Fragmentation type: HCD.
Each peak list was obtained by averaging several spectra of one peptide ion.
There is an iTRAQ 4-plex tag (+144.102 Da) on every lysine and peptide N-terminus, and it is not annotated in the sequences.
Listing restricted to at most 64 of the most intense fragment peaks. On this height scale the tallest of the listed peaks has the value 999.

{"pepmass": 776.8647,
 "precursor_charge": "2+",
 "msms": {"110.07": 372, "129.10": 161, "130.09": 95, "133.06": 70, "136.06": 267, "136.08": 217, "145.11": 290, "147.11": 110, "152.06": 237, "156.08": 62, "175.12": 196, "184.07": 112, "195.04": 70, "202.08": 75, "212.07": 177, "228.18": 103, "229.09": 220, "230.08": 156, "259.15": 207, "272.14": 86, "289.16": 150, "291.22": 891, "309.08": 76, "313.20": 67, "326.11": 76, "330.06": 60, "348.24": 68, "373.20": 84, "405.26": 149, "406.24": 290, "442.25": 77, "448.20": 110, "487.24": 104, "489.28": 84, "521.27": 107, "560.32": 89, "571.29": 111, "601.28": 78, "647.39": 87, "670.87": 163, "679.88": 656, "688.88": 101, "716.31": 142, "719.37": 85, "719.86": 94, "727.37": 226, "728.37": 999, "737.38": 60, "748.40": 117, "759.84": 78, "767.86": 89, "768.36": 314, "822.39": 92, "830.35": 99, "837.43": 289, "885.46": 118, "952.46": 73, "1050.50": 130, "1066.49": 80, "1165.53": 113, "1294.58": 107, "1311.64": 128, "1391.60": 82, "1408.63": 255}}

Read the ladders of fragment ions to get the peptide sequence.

For precursor m/z 776.8647 and charge 2+: neutral mass 1551.715 Da.

y series, C-terminal residue first, counted from water plus a proton (19.018):
y1 175.12: +156.10 = R
y2 289.16: +114.04 = N
y4 489.28: +200.12 = perhaps L/I + S, or T + V (order unknown)
y5 560.32: +71.04 = A
y7 837.43: +277.11 = perhaps N + Y (order unknown)
y8 952.46: +115.03 = D
y9 1066.49: +114.03 = N
y11 1294.58: +228.09 = perhaps M + P, or N + N (order unknown)
Mass difference, last y ion to MH+: 258.14 = N with the terminal +144.10

Reading the b ions from the N-terminus, with a proton (1.007) as the start:
b1 259.15: +258.14 = N with the terminal +144.10
b2 373.20: +114.05 = N
b3 487.24: +114.04 = N
b4 601.28: +114.04 = N
b5 716.31: +115.03 = D
b6 830.35: +114.04 = N

Given the precursor mass, the b ion at 830.35 and the y ion at 560.32 break bonds that are 163.06 apart: Y

Together the steps give NNNNDNYA(200.12 Da)NR, with each open stretch written as its mass.

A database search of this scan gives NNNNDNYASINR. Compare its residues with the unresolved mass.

200.12 Da is SI, whose residues add up to 200.116.
The whole peptide comes to 1551.715 Da, against 1551.715 measured.

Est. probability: 0.99
Marked peaks:
- 768.36: parent-NH3++
- 145.11: whole tag
- 837.43: y7
- 136.08: Y immonium
- 259.15: b1
- 175.12: y1
- 289.16: y2
- 716.31: b5
- 1294.58: y11
- 487.24: b3
- 830.35: b6
- 767.86: parent-H2O++
- 560.32: y5
- 272.14: y2-NH3
- 373.20: b2
- 489.28: y4
- 1066.49: y9
- 601.28: b4
- 952.46: y8